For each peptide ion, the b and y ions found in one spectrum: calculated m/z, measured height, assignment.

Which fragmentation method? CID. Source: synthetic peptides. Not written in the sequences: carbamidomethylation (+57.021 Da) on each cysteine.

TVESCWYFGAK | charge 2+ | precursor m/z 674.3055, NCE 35
201.123 9 b2
218.150 1 y2
275.171 4 y3
330.166 7 b3
386.195 3 y6++
417.198 12 b4
422.240 17 y4
509.726 42 y8++
574.247 32 y9++
577.229 100 b5
585.303 45 y5
623.782 20 y10++
763.308 20 b6
771.382 32 y6
926.371 43 b7
1018.445 30 y8
1073.440 10 b8
1130.461 6 b9
1147.488 67 y9

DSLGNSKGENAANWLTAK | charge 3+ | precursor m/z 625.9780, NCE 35
203.066 3 b2
218.150 1 y2
309.684 1 y5++
316.150 3 b3
319.198 10 y3
366.706 2 y6++
373.172 4 b4
380.185 1 b8++
402.224 3 y7++
432.282 6 y4
437.743 1 y8++
444.707 2 b9++
487.215 3 b5
501.728 3 b10++
537.247 23 b11++
572.765 15 b12++
574.247 2 b6
587.796 5 y11++
618.361 8 y5
629.787 1 b13++
651.844 2 y12++
695.360 17 y13++
702.342 2 b7
722.826 5 b14++
732.404 29 y6
752.381 20 y14++
759.363 1 b8
779.368 11 b15++
780.892 100 y15++
803.441 26 y7
829.892 29 b16++
837.434 32 y16++
874.478 4 y8
888.406 6 b9
988.521 3 y9
1002.449 2 b10
1073.486 1 b11
1144.523 1 b12
1258.566 1 b13

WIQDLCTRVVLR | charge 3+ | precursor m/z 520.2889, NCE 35
175.119 1 y1
194.139 1 y3++
243.674 1 y4++
288.203 1 y2
300.171 10 b2
321.724 1 y5++
372.248 5 y6++
387.271 3 y3
428.229 3 b3
452.263 18 y7++
486.340 3 y4
508.805 13 y8++
537.263 1 b8++
543.256 1 b4
566.319 18 y9++
586.798 1 b9++
630.348 100 y10++
636.332 1 b10++
642.441 1 y5
656.340 1 b5
686.890 18 y11++
692.874 1 b11++
743.489 1 y6
816.371 1 b6
917.419 1 b7
1016.603 1 y8
1131.630 1 y9

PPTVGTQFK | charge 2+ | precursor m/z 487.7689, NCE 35
147.113 2 y1
195.113 3 b2
262.147 1 y4++
290.658 1 y5++
294.181 7 y2
296.160 4 b3
340.192 1 y6++
390.716 1 y7++
395.229 5 b4
422.240 1 y3
439.243 100 y8++
452.250 2 b5
523.287 3 y4
553.298 2 b6
580.309 23 y5
679.377 18 y6
681.357 11 b7
780.425 25 y7
828.425 8 b8
877.478 41 y8

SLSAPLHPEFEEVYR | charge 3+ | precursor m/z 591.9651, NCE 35
175.119 1 y1
201.123 62 b2
219.129 1 y3++
283.650 2 y4++
288.155 8 b3
338.182 1 y2
348.172 1 y5++
359.193 4 b4
402.224 1 b8++
421.706 1 y6++
437.251 2 y3
466.745 1 b9++
486.227 1 y7++
540.280 1 b10++
566.293 9 y4
569.329 1 b6
603.283 5 y9++
659.825 4 y10++
669.322 1 b12++
695.336 1 y5
706.388 1 b7
708.351 100 y11++
718.856 1 b13++
743.870 42 y12++
800.388 1 b14++
803.441 1 b8
842.404 3 y6
843.928 2 y14++
932.484 1 b9
971.447 1 y7
1068.500 7 y8
1079.552 1 b10
1205.559 1 y9
1208.595 1 b11
1318.643 1 y10

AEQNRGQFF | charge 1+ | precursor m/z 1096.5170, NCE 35
313.155 1 y2
329.146 1 b3
441.213 1 y3
443.188 3 b4
498.235 1 y4
599.290 27 b5
654.336 8 y5
656.311 10 b6
768.379 11 y6
784.370 12 b7
896.437 100 y7
931.438 32 b8
1025.480 2 y8

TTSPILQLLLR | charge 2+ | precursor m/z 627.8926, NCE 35
203.103 6 b2
288.203 18 y2
290.135 3 b3
321.719 1 y5++
378.261 1 y6++
387.187 1 b4
401.287 9 y3
434.803 1 y7++
483.329 51 y8++
500.271 3 b5
514.371 12 y4
526.845 100 y9++
577.369 3 y10++
613.356 6 b6
642.430 16 y5
741.414 4 b7
755.514 14 y6
854.498 4 b8
868.598 3 y7
965.651 62 y8
967.582 12 b9
1052.683 48 y9
1080.666 6 b10
1153.730 1 y10